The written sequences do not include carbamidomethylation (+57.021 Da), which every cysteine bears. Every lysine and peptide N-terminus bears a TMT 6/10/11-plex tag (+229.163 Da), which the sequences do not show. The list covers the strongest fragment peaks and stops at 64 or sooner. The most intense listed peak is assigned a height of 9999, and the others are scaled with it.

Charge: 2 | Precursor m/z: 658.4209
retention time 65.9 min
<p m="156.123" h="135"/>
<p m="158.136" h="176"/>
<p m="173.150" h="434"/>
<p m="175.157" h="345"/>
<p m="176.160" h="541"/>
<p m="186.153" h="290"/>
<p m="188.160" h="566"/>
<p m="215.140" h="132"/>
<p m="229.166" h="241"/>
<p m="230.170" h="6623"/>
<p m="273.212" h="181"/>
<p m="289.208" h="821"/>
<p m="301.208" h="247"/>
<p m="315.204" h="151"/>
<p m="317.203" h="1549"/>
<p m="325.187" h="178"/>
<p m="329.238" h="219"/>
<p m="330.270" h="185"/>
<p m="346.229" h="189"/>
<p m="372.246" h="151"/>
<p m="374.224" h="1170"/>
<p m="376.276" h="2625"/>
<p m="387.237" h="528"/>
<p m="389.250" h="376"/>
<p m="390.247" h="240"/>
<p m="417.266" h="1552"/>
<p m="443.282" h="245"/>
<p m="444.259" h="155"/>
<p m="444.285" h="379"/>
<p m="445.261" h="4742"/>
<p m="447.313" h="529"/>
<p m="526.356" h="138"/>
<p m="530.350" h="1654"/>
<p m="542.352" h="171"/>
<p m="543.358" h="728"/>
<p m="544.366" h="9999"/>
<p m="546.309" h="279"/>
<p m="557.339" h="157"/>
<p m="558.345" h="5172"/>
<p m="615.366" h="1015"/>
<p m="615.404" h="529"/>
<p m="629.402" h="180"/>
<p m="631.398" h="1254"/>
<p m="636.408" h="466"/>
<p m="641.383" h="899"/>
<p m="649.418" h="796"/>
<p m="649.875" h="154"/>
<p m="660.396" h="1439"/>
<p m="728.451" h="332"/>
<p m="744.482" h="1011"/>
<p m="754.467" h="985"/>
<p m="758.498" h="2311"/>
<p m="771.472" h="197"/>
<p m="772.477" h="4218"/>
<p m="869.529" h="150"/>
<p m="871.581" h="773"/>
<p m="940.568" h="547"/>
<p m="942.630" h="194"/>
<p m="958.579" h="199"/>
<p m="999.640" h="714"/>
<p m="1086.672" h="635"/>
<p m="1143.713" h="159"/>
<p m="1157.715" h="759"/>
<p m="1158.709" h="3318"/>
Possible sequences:
1. SGAITLPAK (secure, 99%)
Modifications: only the fixed ones
Molecular formula: C54[13C]8H108N12[15N]2O16
Calculated mass: 1314.8277 Da
Error: -0.3 ppm
Share of listed intensity explained: 73%
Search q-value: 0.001
Observed mass: 1314.827 Da
Stretches of unproven order: T5-L6
Fragment matches: 376.276 = y1, 447.313 = y2, 544.366 = y3, 758.498 = y5, 871.581 = y6, 999.640 = y8, 317.203 = b1, 374.224 = b2, 445.261 = b3, 558.345 = b4, 772.477 = b6, 869.529 = b7, 940.568 = b8, 526.356 = y3-H2O, 641.383 = b5-H2O, 754.467 = b6-H2O, 289.208 = a1, 346.229 = a2, 417.266 = a3, 530.350 = a4, 744.482 = a6, 649.418 = p-H2O²⁺, 215.140 = int IT, 230.170 = whole tag

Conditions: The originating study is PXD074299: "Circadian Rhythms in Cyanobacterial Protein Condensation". Taxon: Synechococcus elongatus PCC 7942 = FACHB-805. The sample: strain: PCC 7942; time: dusk; extract: soluble supernatant fraction. Proteins were subjected to digestion with trypsin. The instrument was Orbitrap Fusion Lumos, and the fragmentation method was HCD.